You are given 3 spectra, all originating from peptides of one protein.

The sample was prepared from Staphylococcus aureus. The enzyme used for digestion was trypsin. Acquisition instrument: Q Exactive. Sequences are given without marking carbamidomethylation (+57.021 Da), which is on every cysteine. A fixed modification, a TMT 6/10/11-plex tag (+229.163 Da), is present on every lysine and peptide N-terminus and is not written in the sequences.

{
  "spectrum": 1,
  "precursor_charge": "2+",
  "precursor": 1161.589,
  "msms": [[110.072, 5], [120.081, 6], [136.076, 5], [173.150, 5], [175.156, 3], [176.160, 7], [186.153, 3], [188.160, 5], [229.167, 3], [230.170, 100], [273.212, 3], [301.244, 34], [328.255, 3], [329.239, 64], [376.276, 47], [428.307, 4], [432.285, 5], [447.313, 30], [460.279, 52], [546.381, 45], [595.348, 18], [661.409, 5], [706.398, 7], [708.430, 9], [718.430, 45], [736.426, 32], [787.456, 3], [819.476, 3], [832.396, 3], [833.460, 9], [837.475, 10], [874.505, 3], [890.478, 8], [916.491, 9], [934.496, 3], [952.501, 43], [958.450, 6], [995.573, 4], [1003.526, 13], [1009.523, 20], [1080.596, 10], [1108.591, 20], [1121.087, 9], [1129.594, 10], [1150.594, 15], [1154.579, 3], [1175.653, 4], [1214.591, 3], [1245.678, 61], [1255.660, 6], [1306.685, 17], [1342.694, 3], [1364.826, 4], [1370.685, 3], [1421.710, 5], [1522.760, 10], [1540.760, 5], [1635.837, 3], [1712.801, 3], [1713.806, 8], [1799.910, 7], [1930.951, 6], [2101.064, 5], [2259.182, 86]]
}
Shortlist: {"VMYITDGVFSM[Oxidation]DGDVAK": "99%"}
Annotation: {"376.276": "y1+", "447.313": "y2+", "546.381": "y3+", "661.409": "y4+", "718.430": "y5+", "833.460": "y6+", "1214.591": "y9+", "1370.685": "y11+", "329.239": "b1+", "460.279": "b2+", "736.426": "b4+", "837.475": "b5+", "952.501": "b6+", "1009.523": "b7+", "1108.591": "b8+", "1255.660": "b9+", "1342.694": "b10+", "916.491": "y7-CH4SO+", "1003.526": "y8-CH4SO+", "1150.594": "y9-CH4SO+", "1306.685": "y11-CH4SO+", "1421.710": "y12-CH4SO+", "1522.760": "y13-CH4SO+", "1635.837": "y14-CH4SO+", "934.496": "b6-H2O+", "1540.760": "b12-CH4SO+", "1712.801": "b14-CH4SO+", "301.244": "a1+", "432.285": "a2+", "595.348": "a3+", "708.430": "a4+", "1080.596": "a8+", "1129.594": "p-CH4SO++", "120.081": "F immonium", "136.076": "Y immonium", "230.170": "tag ion"}

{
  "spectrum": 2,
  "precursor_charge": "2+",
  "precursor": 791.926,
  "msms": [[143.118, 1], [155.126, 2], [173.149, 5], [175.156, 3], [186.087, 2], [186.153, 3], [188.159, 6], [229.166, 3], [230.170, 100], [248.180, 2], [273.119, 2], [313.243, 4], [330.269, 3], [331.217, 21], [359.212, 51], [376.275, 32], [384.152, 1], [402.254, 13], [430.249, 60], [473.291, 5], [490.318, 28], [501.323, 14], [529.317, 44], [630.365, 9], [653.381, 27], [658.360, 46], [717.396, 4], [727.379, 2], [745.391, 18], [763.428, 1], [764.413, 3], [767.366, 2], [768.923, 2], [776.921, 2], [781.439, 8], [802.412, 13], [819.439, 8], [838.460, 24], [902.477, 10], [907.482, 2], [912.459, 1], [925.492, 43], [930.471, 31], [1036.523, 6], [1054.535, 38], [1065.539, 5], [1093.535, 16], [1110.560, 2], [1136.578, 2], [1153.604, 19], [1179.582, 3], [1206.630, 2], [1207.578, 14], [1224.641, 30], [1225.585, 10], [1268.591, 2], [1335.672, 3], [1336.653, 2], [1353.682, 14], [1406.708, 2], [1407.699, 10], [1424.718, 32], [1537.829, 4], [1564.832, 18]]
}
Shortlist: {"EAVESGQYNK": "99%"}
Annotation: {"376.275": "y1+", "490.318": "y2+", "653.381": "y3+", "781.439": "y4+", "838.460": "y5+", "925.492": "y6+", "1054.535": "y7+", "1153.604": "y8+", "1224.641": "y9+", "359.212": "b1+", "430.249": "b2+", "529.317": "b3+", "658.360": "b4+", "745.391": "b5+", "802.412": "b6+", "930.471": "b7+", "1093.535": "b8+", "1207.578": "b9+", "473.291": "y2-NH3+", "763.428": "y4-H2O+", "764.413": "y4-NH3+", "907.482": "y6-H2O+", "1036.523": "y7-H2O+", "1136.578": "y8-NH3+", "1206.630": "y9-H2O+", "727.379": "b5-H2O+", "912.459": "b7-H2O+", "331.217": "a1+", "402.254": "a2+", "501.323": "a3+", "630.365": "a4+", "717.396": "a5+", "902.477": "a7+", "1065.539": "a8+", "1179.582": "a9+", "186.087": "internal GQ", "273.119": "internal SGQ", "230.170": "tag ion"}

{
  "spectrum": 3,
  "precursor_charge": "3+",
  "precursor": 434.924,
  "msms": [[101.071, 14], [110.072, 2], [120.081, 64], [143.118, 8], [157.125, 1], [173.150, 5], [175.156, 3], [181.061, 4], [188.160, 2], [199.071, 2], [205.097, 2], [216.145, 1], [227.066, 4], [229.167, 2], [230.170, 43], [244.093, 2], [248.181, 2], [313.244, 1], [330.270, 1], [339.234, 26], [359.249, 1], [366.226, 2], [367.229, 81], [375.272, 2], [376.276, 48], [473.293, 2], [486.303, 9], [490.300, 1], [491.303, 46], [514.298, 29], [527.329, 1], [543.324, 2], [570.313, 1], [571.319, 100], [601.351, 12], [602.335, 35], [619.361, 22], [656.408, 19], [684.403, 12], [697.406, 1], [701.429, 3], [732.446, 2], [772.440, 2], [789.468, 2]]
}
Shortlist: {"HFGLQDK": "99%"}
Annotation: {"376.276": "y1+", "491.303": "y2+", "619.361": "y3+", "732.446": "y4+", "789.468": "y5+", "367.229": "b1+", "514.298": "b2+", "571.319": "b3+", "684.403": "b4+", "359.249": "y1-NH3+", "473.293": "y2-H2O+", "601.351": "y3-H2O+", "602.335": "y3-NH3+", "772.440": "y5-NH3+", "339.234": "a1+", "486.303": "a2+", "543.324": "a3+", "656.408": "a4+", "205.097": "internal FG", "244.093": "internal QD", "101.071": "Q immonium", "110.072": "H immonium", "120.081": "F immonium", "230.170": "tag ion"}

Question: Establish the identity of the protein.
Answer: Putative pyridoxal phosphate-dependent acyltransferase (SAV0550, P60121).

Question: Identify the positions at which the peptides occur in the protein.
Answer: EAVESGQYNK (166-175), VMYITDGVFSMDGDVAK (176-192), HFGLQDK (227-233).

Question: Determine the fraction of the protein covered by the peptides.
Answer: Of the 395 residues in the protein, the peptides cover 34, or 9%.